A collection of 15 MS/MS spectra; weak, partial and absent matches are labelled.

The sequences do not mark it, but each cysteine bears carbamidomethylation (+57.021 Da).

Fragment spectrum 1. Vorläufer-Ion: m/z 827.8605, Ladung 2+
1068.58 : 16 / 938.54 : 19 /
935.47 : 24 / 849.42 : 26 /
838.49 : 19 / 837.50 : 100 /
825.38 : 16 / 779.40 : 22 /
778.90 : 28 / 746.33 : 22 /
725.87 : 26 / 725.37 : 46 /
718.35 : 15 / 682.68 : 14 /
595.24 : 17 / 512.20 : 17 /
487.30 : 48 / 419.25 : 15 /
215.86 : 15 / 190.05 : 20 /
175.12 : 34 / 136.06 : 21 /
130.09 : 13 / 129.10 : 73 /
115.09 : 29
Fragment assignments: nothing assigned
Top candidate: no reliable match

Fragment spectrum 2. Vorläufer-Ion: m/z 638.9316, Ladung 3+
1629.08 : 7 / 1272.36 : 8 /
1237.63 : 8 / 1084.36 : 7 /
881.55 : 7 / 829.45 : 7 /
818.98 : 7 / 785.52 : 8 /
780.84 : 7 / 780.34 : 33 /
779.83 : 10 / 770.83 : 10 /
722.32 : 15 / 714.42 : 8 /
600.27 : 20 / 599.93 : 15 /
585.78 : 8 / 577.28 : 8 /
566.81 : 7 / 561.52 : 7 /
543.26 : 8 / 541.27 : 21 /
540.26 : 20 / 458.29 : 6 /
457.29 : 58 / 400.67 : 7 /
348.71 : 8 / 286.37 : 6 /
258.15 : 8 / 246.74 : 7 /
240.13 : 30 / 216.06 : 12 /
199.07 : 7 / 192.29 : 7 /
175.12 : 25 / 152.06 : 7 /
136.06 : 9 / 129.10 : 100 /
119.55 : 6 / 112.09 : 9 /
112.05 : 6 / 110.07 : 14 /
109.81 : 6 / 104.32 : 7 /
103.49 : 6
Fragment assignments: nothing assigned
Top candidate: none found

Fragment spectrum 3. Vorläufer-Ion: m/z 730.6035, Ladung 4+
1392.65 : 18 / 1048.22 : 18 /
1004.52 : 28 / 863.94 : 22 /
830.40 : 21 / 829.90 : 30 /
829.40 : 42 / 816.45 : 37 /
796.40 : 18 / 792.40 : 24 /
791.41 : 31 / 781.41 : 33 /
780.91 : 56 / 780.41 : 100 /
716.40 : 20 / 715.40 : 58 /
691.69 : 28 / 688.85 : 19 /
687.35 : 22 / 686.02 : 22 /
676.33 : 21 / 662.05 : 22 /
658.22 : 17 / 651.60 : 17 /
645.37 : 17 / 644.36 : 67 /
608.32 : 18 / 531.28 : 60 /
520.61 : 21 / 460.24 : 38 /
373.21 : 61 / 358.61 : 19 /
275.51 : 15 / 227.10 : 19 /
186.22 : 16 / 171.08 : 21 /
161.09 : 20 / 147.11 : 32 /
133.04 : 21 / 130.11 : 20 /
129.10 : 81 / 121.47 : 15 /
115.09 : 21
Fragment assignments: nothing assigned
Top candidate: not identified

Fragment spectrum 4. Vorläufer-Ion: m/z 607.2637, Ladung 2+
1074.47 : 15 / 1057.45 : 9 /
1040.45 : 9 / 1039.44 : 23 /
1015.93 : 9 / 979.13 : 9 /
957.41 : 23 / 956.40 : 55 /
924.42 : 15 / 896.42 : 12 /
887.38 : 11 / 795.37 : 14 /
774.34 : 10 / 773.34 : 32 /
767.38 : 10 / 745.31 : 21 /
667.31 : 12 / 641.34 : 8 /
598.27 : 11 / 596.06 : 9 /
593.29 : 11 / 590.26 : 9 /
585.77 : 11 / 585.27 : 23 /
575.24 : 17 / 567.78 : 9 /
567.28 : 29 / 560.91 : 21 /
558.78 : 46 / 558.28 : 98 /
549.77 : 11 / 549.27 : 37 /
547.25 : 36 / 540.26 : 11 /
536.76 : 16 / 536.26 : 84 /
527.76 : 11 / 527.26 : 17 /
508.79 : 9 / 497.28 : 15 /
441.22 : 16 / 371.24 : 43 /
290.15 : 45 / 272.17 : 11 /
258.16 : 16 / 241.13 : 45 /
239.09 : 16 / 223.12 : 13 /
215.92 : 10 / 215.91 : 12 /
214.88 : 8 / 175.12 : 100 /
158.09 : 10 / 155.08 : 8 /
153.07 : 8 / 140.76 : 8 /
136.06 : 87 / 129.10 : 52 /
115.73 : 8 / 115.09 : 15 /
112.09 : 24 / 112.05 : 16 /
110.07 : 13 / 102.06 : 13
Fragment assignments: 175.12 is y1, 558.28 is p-H3PO4^2, 536.26 is y8^2, 290.15 is y2, 1039.44 is b9, 924.42 is b8, 115.09 is a2, 887.38 is y7-NH3, 272.17 is y2-H2O, 598.27 is p-H2O^2, 158.09 is y1-NH3, 1040.45 is b9 isotope
Top candidate: AAS(+79.97)LTEDRDR
How sure: about even
Alternatives: AASLT(+79.97)EDRDR [less likely]; AASLT(+79.97)ERDDR [less likely]

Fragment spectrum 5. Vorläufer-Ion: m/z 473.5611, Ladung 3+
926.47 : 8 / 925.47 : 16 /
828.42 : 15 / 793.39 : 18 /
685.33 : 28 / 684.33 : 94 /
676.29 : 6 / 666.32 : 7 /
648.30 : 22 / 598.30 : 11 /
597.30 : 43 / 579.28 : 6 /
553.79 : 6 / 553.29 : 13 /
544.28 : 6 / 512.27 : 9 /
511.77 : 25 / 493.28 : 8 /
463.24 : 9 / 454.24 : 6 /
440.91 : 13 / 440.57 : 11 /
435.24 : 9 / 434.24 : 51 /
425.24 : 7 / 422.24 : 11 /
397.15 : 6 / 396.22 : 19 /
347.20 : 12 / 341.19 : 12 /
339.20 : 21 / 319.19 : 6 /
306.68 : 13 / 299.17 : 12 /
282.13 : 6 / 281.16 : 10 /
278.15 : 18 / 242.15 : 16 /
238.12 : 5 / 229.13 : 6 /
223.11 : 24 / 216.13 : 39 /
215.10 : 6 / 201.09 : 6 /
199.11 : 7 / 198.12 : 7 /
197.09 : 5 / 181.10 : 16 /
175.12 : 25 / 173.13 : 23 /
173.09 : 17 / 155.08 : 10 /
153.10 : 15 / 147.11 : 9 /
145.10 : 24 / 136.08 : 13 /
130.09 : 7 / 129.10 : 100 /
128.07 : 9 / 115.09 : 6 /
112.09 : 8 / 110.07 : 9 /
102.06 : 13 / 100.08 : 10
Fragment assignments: 597.30 is y4, 175.12 is y1, 553.29 is y9^2, 666.32 is y5-H3PO4, 579.28 is y4-H2O, 319.19 is b7-H2O^2, 544.28 is y9-H2O^2
Top candidate: LVTRGAGS(+79.97)RS(+79.97)VR
How sure: about even
Alternatives: KSPEY(+79.97)LKAGSMK [less likely]; LVT(+79.97)RGAGSRS(+79.97)VR [less likely]

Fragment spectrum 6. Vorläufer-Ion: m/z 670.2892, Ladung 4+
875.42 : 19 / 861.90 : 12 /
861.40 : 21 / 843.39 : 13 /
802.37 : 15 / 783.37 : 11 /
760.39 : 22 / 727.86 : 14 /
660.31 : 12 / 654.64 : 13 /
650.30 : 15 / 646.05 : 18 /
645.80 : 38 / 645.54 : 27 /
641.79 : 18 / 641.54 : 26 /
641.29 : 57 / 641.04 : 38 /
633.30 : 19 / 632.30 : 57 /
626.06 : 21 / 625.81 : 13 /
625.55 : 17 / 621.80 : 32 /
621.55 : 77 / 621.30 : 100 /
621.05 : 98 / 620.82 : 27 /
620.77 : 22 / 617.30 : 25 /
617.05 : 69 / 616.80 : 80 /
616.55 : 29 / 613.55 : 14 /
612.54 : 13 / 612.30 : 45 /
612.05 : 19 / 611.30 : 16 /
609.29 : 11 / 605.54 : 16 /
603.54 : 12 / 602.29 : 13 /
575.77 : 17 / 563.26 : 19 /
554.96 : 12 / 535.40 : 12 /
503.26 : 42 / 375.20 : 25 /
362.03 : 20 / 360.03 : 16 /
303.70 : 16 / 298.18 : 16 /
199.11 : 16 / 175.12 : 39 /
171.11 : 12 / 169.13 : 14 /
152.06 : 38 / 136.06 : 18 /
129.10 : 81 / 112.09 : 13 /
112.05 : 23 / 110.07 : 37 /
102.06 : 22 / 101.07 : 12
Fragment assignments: nothing assigned
Top candidate: no confident match

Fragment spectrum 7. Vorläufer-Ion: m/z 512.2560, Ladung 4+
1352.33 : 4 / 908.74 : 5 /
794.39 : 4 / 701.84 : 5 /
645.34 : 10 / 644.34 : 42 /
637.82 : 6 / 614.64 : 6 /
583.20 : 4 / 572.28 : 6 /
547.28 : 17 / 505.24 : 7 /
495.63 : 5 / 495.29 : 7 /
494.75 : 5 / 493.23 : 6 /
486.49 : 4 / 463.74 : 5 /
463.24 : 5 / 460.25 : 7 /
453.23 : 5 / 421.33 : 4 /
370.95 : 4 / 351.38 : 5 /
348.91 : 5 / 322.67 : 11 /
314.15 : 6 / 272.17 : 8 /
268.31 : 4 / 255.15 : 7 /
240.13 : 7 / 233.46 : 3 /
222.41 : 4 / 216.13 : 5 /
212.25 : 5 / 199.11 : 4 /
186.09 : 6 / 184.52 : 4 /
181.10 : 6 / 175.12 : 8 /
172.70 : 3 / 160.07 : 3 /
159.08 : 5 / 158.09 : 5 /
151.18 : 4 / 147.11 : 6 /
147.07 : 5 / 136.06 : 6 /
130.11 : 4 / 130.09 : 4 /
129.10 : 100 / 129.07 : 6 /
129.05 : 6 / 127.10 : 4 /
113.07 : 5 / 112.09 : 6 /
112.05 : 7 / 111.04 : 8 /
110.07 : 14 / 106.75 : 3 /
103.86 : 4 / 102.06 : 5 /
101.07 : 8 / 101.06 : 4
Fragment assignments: nothing assigned
Top candidate: no confident match

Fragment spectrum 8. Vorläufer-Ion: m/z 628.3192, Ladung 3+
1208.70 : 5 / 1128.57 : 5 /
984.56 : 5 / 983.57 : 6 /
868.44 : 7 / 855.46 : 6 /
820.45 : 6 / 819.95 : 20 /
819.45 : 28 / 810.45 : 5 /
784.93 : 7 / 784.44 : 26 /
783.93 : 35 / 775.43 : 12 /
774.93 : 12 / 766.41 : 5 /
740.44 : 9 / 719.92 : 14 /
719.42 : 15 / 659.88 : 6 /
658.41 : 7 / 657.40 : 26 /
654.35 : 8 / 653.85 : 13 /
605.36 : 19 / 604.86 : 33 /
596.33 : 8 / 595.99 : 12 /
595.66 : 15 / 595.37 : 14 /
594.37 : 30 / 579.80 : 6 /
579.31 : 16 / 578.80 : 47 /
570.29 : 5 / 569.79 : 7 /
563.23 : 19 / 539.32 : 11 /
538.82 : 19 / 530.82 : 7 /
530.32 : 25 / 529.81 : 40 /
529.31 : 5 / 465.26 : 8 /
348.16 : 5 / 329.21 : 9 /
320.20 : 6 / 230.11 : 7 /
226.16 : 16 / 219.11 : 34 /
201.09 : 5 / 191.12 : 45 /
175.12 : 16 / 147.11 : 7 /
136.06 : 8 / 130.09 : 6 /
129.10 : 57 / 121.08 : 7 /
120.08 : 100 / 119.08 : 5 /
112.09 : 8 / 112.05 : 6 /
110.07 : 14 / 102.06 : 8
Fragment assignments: nothing assigned
Top candidate: unassigned

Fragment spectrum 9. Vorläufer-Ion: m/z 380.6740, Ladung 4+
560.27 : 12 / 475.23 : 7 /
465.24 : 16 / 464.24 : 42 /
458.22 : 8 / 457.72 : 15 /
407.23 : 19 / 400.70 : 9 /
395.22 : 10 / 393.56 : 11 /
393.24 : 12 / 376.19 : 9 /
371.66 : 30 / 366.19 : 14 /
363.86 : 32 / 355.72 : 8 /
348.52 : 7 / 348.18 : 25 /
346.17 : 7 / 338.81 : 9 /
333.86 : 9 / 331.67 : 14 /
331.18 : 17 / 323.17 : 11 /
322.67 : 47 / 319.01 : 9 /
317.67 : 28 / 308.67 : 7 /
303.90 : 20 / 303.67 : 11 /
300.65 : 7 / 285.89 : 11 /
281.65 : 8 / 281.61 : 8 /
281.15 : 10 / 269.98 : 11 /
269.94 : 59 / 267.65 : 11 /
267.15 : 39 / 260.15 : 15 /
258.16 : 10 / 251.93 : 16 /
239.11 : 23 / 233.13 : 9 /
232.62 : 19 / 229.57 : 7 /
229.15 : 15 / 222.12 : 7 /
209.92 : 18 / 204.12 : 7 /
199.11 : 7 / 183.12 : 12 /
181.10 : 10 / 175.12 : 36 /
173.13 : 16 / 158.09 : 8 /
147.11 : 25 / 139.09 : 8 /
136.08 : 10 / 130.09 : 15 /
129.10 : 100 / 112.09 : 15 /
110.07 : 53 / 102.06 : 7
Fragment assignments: nothing assigned
Top candidate: unassigned

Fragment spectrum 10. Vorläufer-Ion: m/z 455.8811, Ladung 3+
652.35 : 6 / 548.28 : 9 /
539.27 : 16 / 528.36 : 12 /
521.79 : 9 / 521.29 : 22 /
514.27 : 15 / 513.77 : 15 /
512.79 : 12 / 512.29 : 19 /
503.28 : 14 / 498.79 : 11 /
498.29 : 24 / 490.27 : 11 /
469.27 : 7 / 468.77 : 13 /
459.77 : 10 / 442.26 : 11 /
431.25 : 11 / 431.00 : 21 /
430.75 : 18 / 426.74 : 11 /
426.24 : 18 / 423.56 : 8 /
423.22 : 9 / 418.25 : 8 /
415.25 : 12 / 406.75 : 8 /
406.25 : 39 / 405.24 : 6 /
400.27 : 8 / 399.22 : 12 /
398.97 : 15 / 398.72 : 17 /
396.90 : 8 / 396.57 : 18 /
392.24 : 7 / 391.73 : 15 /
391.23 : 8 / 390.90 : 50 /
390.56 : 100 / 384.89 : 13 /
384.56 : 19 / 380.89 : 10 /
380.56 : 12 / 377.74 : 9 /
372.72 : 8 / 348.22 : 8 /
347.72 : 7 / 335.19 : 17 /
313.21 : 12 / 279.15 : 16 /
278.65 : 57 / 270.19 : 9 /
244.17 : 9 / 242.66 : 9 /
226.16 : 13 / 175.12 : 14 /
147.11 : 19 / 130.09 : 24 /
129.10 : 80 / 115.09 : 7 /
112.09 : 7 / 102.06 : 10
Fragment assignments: 129.10 is a1 or y1-H2O, 147.11 is y1, 426.24 is b4-H3PO4, 335.19 is y3, 270.19 is b2 or b5-H3PO4^2, 372.72 is y7-H3PO4^2, 348.22 is b6-H3PO4^2
Top candidate: RLSS(+79.97)LRAS(+79.97)TSK
How sure: less likely
Alternatives: RLS(+79.97)SLRAS(+79.97)TSK [less likely]; RLSS(+79.97)LRASTS(+79.97)K [less likely]; RLS(+79.97)SLRASTS(+79.97)K [less likely]
The fragments leave the site open.

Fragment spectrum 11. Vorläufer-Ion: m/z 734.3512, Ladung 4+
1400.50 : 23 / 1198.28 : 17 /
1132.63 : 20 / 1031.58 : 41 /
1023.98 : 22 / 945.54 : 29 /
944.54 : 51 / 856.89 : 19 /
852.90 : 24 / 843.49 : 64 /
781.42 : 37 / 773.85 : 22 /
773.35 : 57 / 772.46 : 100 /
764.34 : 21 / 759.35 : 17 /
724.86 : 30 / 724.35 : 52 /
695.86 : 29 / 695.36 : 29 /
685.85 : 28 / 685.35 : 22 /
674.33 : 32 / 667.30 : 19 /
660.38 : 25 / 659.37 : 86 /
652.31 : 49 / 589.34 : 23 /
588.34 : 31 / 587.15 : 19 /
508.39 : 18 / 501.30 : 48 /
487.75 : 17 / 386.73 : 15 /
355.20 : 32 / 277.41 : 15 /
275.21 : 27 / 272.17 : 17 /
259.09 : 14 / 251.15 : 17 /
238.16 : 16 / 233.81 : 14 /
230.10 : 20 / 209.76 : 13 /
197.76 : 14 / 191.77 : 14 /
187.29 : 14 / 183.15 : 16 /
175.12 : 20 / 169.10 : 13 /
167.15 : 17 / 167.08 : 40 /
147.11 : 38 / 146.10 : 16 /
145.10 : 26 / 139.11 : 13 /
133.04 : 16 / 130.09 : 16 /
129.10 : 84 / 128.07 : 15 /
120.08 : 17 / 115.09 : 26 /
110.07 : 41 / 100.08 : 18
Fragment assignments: nothing assigned
Top candidate: unidentified

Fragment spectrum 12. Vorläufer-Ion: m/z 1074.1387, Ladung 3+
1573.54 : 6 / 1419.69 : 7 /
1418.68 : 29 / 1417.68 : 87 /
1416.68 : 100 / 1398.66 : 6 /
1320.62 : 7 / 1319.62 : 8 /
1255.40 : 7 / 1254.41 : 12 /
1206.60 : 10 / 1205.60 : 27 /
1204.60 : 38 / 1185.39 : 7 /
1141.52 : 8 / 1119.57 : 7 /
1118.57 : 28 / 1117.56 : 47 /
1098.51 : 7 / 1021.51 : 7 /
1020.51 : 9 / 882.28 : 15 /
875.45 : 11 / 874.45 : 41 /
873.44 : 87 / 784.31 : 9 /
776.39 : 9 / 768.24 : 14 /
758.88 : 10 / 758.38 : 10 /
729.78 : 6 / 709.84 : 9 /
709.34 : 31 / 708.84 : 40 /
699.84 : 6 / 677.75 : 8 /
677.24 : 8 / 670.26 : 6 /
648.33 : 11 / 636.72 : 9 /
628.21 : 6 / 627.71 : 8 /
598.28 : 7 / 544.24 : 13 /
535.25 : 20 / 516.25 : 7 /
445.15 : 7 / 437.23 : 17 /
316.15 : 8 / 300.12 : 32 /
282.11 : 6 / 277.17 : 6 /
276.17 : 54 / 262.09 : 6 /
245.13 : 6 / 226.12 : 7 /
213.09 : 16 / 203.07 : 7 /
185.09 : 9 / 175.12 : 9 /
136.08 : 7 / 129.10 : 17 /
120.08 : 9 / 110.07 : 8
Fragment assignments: nothing assigned
Top candidate: no reliable match

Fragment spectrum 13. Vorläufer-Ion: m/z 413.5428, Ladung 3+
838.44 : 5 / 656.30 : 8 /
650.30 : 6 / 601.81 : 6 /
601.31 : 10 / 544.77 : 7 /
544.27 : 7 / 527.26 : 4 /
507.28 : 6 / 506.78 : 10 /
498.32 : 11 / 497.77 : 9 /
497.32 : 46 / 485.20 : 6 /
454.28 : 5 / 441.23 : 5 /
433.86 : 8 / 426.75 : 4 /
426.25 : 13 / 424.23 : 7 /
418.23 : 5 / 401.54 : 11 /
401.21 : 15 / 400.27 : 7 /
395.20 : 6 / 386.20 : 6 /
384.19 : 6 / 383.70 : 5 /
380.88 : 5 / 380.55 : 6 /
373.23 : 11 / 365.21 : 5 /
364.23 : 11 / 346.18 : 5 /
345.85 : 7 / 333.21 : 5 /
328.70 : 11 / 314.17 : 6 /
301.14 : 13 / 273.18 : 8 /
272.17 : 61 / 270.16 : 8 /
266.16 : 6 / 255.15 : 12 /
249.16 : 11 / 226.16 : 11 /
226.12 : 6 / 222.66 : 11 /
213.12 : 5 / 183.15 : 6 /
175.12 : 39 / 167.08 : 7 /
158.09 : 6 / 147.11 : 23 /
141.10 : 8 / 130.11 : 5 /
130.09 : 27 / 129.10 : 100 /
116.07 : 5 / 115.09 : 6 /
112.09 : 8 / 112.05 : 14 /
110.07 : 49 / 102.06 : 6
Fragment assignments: nothing assigned
Top candidate: no peptide assigned

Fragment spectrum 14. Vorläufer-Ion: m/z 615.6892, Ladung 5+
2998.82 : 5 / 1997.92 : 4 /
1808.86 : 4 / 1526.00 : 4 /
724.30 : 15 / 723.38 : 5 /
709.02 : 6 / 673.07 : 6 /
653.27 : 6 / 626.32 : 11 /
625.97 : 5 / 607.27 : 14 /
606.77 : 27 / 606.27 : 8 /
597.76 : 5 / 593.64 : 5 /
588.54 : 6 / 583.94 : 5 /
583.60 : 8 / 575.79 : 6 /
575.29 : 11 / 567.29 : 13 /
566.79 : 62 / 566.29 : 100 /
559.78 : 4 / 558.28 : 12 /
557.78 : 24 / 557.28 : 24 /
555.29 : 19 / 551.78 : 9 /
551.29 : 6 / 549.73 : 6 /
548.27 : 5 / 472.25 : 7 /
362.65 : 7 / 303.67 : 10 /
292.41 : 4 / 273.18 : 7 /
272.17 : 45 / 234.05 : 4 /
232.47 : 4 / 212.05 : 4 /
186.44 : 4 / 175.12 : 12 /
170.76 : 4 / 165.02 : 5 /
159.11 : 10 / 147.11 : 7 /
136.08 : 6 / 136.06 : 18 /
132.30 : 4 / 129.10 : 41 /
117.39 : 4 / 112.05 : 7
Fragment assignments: nothing assigned
Top candidate: not identified

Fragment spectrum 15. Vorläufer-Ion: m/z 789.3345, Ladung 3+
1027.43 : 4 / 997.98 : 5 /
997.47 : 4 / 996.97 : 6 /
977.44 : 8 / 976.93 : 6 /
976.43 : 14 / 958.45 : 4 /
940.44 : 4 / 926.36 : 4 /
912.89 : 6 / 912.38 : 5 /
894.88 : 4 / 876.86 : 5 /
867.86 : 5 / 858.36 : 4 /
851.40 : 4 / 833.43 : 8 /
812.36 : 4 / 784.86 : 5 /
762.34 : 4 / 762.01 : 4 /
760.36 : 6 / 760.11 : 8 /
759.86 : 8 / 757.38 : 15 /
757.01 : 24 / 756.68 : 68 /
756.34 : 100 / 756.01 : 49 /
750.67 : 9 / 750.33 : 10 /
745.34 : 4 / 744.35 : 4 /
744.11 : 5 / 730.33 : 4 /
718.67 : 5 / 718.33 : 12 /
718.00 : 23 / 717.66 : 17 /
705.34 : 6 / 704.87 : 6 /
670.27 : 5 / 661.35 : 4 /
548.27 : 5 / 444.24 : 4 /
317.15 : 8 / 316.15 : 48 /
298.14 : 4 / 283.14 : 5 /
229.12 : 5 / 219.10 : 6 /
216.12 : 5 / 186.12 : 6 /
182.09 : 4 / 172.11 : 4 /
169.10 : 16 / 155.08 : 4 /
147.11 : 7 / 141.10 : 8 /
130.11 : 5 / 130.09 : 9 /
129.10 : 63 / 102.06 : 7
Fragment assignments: nothing assigned
Top candidate: not identified

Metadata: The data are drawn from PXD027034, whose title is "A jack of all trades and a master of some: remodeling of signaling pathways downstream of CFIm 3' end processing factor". The sample derives from Homo sapiens. Note that the instrument was Q Exactive HF. Low-resolution MS/MS; allow 0.5 m/z on fragment masses.